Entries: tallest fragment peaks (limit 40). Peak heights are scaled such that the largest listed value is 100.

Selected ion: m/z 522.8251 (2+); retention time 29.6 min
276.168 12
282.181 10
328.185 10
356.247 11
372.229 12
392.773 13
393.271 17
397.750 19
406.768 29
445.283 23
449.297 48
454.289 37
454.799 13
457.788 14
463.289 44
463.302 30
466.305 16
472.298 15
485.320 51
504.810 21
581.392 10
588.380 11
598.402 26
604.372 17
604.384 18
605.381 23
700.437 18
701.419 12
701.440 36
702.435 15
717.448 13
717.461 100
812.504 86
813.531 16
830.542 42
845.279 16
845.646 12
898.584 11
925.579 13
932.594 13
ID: (+42.01)-ATLLRSKLT
Est. probability: 99%
Modifications: acetylation on the N-terminus
Formula: C46H85N13O14
Error: +1.7 ppm
Share of listed intensity explained: 54%
Protein match: Vesicular inhibitory amino acid transporter (Slc32a1, O35633)
Position in protein: 2-10
Organism: Mus musculus
Order not fixed by the main ion series: R5-K7
Peak labels: 604.372 y5; 717.461 y6; 830.542 y7; 466.305 y8++; 328.185 b3; 812.504 b7; 925.579 b8; 463.289 b8++; 700.437 y6-NH3; 813.531 y7-NH3; 406.768 y7-H2O++; 457.788 y8-NH3++; 397.750 b7-H2O++; 454.289 b8-H2O++; 485.320 int LRSK

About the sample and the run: The sample derives from Mus musculus. The sample: material: cerebellum; extract: endogenous peptide extract. The spectra come from peptides that were not subjected to protease digestion. The mass spectrometer was timsTOF HT.